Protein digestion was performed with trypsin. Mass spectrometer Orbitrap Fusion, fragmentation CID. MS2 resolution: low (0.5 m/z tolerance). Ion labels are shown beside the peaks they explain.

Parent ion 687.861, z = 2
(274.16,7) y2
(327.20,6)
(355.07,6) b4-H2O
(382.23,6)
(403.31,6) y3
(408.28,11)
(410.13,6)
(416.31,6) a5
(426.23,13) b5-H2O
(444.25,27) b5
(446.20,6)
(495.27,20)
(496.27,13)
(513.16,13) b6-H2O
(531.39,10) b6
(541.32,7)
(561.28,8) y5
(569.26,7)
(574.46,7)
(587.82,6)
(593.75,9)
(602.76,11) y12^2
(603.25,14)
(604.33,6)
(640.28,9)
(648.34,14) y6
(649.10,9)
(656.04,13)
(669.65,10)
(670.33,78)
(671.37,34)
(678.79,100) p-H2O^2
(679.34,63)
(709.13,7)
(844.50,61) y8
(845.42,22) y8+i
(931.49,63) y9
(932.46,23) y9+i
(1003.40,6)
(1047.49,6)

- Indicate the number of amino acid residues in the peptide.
  14 residues in total.

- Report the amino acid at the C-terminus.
  The residue is arginine (R).

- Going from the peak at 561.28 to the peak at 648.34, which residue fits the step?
  The observed gap, 87.06, agrees with the residue mass of serine (S), 87.03.

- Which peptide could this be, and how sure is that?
  VATTASPVSGTEVR (0.99)

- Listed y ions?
  y2, y3, y5, y6, y8, y9 and y12.

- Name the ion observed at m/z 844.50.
  The ion observed at m/z 844.50 is y8. It represents the last 8 residues (PVSGTEVR), charge 1+.

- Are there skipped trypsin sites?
  None were missed.